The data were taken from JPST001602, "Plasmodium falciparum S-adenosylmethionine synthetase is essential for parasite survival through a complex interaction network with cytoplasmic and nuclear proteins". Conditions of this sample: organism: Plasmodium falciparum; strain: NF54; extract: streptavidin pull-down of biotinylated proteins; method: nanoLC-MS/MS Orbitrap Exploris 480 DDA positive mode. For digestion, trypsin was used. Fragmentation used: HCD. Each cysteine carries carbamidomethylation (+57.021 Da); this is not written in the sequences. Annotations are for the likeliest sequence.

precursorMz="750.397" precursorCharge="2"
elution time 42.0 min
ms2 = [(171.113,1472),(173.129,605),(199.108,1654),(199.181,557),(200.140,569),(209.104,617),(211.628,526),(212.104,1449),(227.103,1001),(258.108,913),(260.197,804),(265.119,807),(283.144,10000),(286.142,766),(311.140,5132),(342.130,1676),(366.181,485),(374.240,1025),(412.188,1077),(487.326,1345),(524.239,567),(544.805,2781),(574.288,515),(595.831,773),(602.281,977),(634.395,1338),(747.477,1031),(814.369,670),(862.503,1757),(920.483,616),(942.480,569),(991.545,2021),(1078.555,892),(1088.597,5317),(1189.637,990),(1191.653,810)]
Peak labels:
ion	m/z
y2	260.20
y3	374.24
y4	487.33
y5	634.40
y6	747.48
y7	862.50
y8	991.55
y9	1088.60
y9^2	544.81
y10	1189.64
b2	311.14
b3	412.19
a2	283.14
internal-TP-CO	171.11
internal-TP	199.11
internal-PE	227.10
internal-YT	265.12
internal-PED	342.13
internal-PEDLF	602.28
Proposed sequence: FYTPEDLFLNIK - 99%
Molecular formula: C73H106N14O20 | Calculated monoisotopic mass: 1498.7708 Da | Matched intensity: 78% | Bonds covered: 9 of 11 | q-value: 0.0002 | Order not fixed by the main ion series: F1-Y2, I11-K12